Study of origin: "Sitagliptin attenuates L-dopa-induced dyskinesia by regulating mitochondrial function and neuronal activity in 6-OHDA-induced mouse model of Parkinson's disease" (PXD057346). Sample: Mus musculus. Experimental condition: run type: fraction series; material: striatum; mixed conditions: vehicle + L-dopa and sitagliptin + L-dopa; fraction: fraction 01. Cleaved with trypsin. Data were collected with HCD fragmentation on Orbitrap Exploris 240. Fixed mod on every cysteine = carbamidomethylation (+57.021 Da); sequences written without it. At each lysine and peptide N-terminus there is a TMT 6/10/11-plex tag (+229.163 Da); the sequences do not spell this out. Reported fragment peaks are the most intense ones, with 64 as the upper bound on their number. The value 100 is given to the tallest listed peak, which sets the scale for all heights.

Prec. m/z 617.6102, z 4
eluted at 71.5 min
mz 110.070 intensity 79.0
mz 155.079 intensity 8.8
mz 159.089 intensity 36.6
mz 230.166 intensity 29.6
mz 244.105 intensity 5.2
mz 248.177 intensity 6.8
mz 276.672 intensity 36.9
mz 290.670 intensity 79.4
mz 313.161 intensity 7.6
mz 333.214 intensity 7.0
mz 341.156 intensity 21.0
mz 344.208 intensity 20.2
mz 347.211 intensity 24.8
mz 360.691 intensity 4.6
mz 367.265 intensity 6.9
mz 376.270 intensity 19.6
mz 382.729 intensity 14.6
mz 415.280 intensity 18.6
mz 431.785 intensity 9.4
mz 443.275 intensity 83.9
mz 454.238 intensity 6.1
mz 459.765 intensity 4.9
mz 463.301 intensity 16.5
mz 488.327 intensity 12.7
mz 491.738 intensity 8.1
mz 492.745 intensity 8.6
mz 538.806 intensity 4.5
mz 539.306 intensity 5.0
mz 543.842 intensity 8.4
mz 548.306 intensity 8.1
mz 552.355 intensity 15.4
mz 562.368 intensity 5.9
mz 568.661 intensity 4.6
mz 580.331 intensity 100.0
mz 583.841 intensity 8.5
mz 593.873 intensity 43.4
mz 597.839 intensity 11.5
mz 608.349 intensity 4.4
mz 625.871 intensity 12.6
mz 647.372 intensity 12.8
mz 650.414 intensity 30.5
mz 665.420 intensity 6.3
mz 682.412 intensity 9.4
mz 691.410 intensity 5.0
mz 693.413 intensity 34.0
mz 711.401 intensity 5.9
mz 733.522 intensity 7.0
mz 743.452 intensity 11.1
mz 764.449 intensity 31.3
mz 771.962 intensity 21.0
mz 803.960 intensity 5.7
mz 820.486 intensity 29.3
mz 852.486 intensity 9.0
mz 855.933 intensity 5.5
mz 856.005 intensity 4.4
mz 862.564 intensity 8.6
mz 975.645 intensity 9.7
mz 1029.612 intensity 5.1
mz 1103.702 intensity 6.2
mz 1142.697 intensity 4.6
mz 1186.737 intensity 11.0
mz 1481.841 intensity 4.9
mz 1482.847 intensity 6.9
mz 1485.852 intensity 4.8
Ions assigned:
  580.33 b3
  443.28 b2
  290.67 b3²⁺
  110.07 H immonium
  593.87 y6-CH4SO²⁺
  159.09 W immonium
  693.41 b4
  764.45 b5
  650.41 y7-CH4SO²⁺
  230.17 whole tag
  820.49 y10-CH4SO²⁺
  347.21 b4²⁺
  771.96 y9-CH4SO²⁺
  341.16 PGW internal
  344.21 b1
  376.27 y1
  415.28 a2
  552.36 y5²⁺
  382.73 b5²⁺
  488.33 y4²⁺
  625.87 y6²⁺
  1186.74 y6-CH4SO
  975.65 y4
  682.41 y7²⁺
  431.79 y3²⁺
  852.49 y10²⁺
  155.08 PG internal
  862.56 y3
  543.84 y5-NH3²⁺
  733.52 y2
  367.27 y2²⁺
  665.42 a4
  1103.70 y5
  454.24 PGWL internal
  803.96 y9²⁺
  244.11 GW internal
  459.77 b7²⁺
  568.66 y10³⁺
Suggested sequence: NVHLAPGWLM(ox)QLEKK
Certainty: near certain
Modifications: oxidation on M10
Theoretical neutral mass: 2466.4390 Da
Share of listed intensity explained: 80%
Source protein: Cytoplasmic dynein 1 heavy chain 1 (Dync1h1, Q9JHU4)
Location: 4096-4110
Order not fixed by the main ion series: none